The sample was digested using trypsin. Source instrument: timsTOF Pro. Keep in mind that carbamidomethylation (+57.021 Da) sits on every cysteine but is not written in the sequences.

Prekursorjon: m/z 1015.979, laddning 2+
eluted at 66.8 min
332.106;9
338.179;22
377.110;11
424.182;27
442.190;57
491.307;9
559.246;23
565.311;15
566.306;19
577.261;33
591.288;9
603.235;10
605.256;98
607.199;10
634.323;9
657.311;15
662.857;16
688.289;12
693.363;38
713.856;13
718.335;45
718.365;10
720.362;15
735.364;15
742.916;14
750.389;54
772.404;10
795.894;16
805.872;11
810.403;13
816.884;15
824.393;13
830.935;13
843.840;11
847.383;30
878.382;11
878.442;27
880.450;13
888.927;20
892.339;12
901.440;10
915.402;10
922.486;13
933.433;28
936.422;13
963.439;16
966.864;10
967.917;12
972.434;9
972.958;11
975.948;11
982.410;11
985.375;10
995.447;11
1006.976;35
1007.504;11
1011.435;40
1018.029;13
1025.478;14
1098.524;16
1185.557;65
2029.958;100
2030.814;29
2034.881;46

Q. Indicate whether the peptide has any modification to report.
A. Yes. On the peptide: cyclisation to pyroglutamate on the N-terminus.

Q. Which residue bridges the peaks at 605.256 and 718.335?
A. The interval measures 113.079 and matches leucine or isoleucine (L/I), residue mass 113.084.

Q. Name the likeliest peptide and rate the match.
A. [Gln->pyro-Glu]-QTATGYLQSGYQGQLNYR
Reliability: 99%
Close rivals: none in contention

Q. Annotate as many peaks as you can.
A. y2 = 338.179, b5-H2O = 424.182, b5 = 442.190, y4 = 565.311, a6 = 577.261, b6 = 605.256, y11 2+ = 657.311, y5 = 693.363, y12 2+ = 713.856, b7 = 718.335, y6 = 750.389, y7 = 878.442, b9 = 933.433, b10-H2O = 972.434, precursor-H2O 2+ = 1006.976, y9 = 1098.524, y10 = 1185.557

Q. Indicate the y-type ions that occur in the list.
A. y2, y4, y5, y6, y7, y9, y10, y11 and y12.